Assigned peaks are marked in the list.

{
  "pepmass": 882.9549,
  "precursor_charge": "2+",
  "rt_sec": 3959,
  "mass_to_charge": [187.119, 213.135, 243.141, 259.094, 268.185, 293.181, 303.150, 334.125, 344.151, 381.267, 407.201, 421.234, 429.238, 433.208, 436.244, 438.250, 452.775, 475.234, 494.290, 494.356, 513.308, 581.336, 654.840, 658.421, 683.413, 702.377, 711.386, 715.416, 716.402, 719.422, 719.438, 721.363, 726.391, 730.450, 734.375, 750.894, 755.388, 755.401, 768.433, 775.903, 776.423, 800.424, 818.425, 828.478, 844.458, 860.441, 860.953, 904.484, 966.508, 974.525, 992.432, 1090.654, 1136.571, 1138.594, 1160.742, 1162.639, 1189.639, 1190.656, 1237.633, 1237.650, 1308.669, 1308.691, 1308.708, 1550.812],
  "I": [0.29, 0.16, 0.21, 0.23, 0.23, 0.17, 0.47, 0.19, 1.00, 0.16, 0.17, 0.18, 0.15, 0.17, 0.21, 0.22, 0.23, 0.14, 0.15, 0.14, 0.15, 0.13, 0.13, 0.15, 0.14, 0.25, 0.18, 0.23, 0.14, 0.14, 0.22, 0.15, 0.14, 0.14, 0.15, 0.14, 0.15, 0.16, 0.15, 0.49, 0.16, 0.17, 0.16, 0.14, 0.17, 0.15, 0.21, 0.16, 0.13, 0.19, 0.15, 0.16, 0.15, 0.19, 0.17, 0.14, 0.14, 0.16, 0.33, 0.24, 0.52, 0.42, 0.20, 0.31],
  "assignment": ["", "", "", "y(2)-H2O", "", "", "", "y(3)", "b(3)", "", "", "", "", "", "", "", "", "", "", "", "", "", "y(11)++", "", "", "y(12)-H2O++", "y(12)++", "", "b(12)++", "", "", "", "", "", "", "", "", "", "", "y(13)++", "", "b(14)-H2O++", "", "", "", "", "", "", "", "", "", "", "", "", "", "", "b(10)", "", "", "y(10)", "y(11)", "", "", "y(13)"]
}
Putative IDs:
* DVEIATYRKLLEGEE (fairly high, 85%)
Monoisotopic mass: 1763.8941 Da | Mass error: +0.6 ppm | Matched intensity: 30% | Measured neutral mass: 1763.895 Da

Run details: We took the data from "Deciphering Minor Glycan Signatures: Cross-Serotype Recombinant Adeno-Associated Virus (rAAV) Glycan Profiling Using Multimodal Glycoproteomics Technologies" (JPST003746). rAAV preparations enriched with Urtica dioica lectin at protein level, optionally Asp-N digested and glycopeptides re-enriched with UDA; LC-MS/MS on timsTOF fleX for glycopeptide identification. Sample details: organism: adeno-associated virus (recombinant vector); strain: AAV serotype 5; material: purified recombinant AAV vector preparation. Digestion of the proteins employed Asp-N. Spectra from timsTOF fleX MALDI-2.